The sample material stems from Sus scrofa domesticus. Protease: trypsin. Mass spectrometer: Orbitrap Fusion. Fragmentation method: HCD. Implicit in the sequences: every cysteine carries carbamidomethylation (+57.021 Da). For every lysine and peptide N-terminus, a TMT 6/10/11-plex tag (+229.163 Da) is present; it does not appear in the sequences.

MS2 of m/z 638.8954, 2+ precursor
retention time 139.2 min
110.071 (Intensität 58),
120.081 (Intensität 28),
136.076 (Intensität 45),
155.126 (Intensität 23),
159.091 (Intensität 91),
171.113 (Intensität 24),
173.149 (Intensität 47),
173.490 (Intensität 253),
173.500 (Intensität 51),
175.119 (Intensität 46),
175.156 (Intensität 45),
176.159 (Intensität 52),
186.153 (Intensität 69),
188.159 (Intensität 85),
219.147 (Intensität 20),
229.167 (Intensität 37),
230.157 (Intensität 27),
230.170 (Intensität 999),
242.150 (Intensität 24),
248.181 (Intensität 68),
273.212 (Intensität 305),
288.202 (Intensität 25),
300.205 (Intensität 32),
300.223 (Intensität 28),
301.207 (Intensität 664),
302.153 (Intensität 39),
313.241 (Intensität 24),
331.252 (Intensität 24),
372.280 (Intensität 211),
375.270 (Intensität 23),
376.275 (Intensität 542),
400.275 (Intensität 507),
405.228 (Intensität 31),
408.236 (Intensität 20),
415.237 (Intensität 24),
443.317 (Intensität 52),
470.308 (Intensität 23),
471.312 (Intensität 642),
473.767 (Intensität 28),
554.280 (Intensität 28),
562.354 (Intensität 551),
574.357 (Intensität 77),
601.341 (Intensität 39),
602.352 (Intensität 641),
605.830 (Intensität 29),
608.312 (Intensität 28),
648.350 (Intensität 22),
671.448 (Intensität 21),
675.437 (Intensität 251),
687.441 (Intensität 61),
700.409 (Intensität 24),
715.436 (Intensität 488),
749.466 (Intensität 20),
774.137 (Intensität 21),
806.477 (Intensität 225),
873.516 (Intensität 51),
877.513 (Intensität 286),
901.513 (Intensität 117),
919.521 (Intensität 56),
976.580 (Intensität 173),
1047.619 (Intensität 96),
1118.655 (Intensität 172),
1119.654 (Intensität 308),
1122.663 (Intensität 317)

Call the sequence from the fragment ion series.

For the precursor at m/z 638.8954 in charge state 2+, the neutral mass is 1275.776 Da.

Reading the y ions from the C-terminus, with water plus a proton (19.018) as the start:
y1 376.275: +357.257 = K(+229.16)
y2 562.354: +186.079 = W
y3 675.437: +113.083 = L/I
y4 806.477: +131.040 = M
y5 877.513: +71.036 = A
y6 976.580: +99.067 = V
Remaining mass between the last y ion and MH+: 300.20 = A with the terminal +229.16

b series read N-terminus first; origin at a proton (1.007):
b1 301.207: +300.200 = A with the terminal +229.16
b2 400.275: +99.068 = V
b3 471.312: +71.037 = A
b4 602.352: +131.040 = M
b5 715.436: +113.084 = L/I
b6 901.513: +186.077 = W
From the final b ion to the whole peptide (MH+ minus water): 357.26 = K(+229.16)

Peptide: AVAMLWK | calculated mass: 1275.778 Da. The masses do not tell L from I, so that choice is not read from the ladders.

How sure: 0.99
Ions assigned: imm(W) 159.091; int. VA 171.113; cleaved tag 230.170; a1 273.212; b1 301.207; int. VAM 302.153; a2 372.280; y1 376.275; b2 400.275; int. VAML 415.237; a3 443.317; b3 471.312; y2 562.354; a4 574.357; b4 602.352; y3 675.437; a5 687.441; b5 715.436; y4 806.477; a6 873.516; y5 877.513; b6 901.513; y6 976.580